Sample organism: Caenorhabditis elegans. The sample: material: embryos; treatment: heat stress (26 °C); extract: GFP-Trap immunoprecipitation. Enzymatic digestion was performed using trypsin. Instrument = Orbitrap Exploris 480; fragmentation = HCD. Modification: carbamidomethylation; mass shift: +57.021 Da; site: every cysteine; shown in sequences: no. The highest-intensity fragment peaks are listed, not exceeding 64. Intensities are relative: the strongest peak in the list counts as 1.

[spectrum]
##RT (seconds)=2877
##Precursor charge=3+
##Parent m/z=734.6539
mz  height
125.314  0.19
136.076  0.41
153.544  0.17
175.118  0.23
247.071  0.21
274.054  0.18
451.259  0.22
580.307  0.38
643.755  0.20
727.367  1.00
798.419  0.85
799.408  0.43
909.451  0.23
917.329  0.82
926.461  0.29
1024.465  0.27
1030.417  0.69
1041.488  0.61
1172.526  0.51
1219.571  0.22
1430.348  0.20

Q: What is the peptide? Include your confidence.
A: YGNHGCNGGLMDQAFEYIR - firm

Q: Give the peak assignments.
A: y1 (175.118); y3 (451.259); y4 (580.307); y5 (727.367); y6 (798.419); y7 (926.461); y8 (1041.488); y9 (1172.526); b9 (917.329); b10 (1030.417); y7-NH3 (909.451); y8-NH3 (1024.465); int. MD (247.071); imm(Y) (136.076)

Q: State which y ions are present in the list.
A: y1, y3, y4, y5, y6, y7, y8 and y9.

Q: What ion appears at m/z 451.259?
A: What appears at m/z 451.259 is y3, namely the last 3 residues (YIR), charge 1+.

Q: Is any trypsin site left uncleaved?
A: None present.

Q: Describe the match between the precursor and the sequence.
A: Since the calculated m/z is 734.6546, the error works out to -0.9 ppm.